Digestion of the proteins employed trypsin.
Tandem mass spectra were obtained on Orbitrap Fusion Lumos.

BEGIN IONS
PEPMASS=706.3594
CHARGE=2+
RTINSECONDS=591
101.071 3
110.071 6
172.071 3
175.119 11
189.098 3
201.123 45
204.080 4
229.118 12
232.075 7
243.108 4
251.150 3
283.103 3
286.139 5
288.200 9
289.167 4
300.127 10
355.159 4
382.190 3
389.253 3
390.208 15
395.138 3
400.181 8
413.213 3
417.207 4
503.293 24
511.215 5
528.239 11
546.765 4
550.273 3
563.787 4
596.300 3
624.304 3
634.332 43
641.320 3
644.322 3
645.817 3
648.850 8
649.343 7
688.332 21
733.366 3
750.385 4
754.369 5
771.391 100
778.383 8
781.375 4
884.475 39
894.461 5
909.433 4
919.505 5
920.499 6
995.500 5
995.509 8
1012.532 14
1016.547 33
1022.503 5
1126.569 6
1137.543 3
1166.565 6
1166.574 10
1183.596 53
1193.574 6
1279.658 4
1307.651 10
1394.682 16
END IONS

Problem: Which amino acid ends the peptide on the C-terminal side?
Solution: R, arginine.

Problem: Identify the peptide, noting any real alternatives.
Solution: DIGNQLHMLTNR
Certainty: 99%

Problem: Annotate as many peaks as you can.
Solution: 175.119 is y1; 390.208 is y3; 503.293 is y4; 634.332 is y5; 771.391 is y6; 884.475 is y7; 1012.532 is y8; 1126.569 is y9; 563.787 is y9 2+; 1183.596 is y10; 648.850 is y11 2+; 229.118 is b2; 286.139 is b3; 400.181 is b4; 528.239 is b5; 641.320 is b6; 778.383 is b7; 1022.503 is b9; 754.369 is y6-NH3; 995.509 is y8-NH3; 1166.574 is y10-NH3; 1279.658 is y11-NH3; 511.215 is b5-NH3; 201.123 is a2; 750.385 is a7; 172.071 is int. GN; 243.108 is int. NQ; 251.150 is int. LH; 300.127 is int. GNQ; 382.190 is int. LHM; 413.213 is int. IGNQ; 101.071 is imm. Q; 110.071 is imm. H

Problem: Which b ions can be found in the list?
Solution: b2, b3, b4, b5, b6, b7 and b9.

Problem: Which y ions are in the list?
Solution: y1, y3, y4, y5, y6, y7, y8, y9, y10 and y11.